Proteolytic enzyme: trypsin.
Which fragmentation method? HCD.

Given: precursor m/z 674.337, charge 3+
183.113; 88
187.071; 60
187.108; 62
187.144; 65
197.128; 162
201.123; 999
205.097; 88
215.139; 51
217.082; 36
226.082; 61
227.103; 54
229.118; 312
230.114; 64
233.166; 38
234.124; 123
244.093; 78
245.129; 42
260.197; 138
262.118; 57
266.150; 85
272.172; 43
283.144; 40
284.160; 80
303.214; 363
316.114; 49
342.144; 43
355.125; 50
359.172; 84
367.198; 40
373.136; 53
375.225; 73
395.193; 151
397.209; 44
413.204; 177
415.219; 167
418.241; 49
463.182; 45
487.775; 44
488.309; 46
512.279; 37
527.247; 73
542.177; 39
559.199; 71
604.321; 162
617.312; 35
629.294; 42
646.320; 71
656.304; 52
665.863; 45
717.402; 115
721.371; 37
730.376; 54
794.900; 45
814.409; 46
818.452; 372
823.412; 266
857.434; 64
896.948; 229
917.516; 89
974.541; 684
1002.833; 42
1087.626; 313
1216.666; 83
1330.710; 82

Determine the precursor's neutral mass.
2019.989 Da = 3 × (m/z − 1.00728).

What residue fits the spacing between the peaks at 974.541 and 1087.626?
The gap amounts to 113.085; the matching residue is leucine or isoleucine (L/I) at residue mass 113.084.

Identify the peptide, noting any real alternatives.
DLFGEENELGVTIWDKR
Certainty: 99%

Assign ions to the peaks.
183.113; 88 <unknown>
187.071; 60 <internal GE>
187.108; 62 <unknown>
187.144; 65 <internal TI-CO>
197.128; 162 <internal TI-H2O>
201.123; 999 <a(2)+>
205.097; 88 <internal FG>
215.139; 51 <internal TI>
217.082; 36 <unknown>
226.082; 61 <internal EN-H2O>
227.103; 54 <unknown>
229.118; 312 <b(2)+>
230.114; 64 <unknown>
233.166; 38 <unknown>
234.124; 123 <unknown>
244.093; 78 <internal EN>
245.129; 42 <unknown>
260.197; 138 <unknown>
262.118; 57 <unknown>
266.150; 85 <unknown>
272.172; 43 <unknown>
283.144; 40 <unknown>
284.160; 80 <unknown>
303.214; 363 <y(2)+>
316.114; 49 <internal GEE>
342.144; 43 <unknown>
355.125; 50 <internal EEN-H2O>
359.172; 84 <unknown>
367.198; 40 <unknown>
373.136; 53 <internal EEN>
375.225; 73 <unknown>
395.193; 151 <unknown>
397.209; 44 <unknown>
413.204; 177 <unknown>
415.219; 167 <unknown>
418.241; 49 <y(3)+>
463.182; 45 <internal FGEE>
487.775; 44 <y(8)++>
488.309; 46 <unknown>
512.279; 37 <unknown>
527.247; 73 <unknown>
542.177; 39 <unknown>
559.199; 71 <unknown>
604.321; 162 <y(4)+>
617.312; 35 <unknown>
629.294; 42 <unknown>
646.320; 71 <unknown>
656.304; 52 <unknown>
665.863; 45 <y(11)++>
717.402; 115 <y(5)+>
721.371; 37 <y(12)-H2O++>
730.376; 54 <y(12)++>
794.900; 45 <y(13)++>
814.409; 46 <y(14)-H2O++>
818.452; 372 <y(6)+>
823.412; 266 <y(14)++>
857.434; 64 <unknown>
896.948; 229 <y(15)++>
917.516; 89 <y(7)+>
974.541; 684 <y(8)+>
1002.833; 42 <unknown>
1087.626; 313 <y(9)+>
1216.666; 83 <y(10)+>
1330.710; 82 <y(11)+>

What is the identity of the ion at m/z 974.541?
The peak at m/z 974.541 is y(8)+: the last 8 residues (GVTIWDKR), charge 1+.

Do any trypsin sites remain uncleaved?
Uncut after K16; total 1.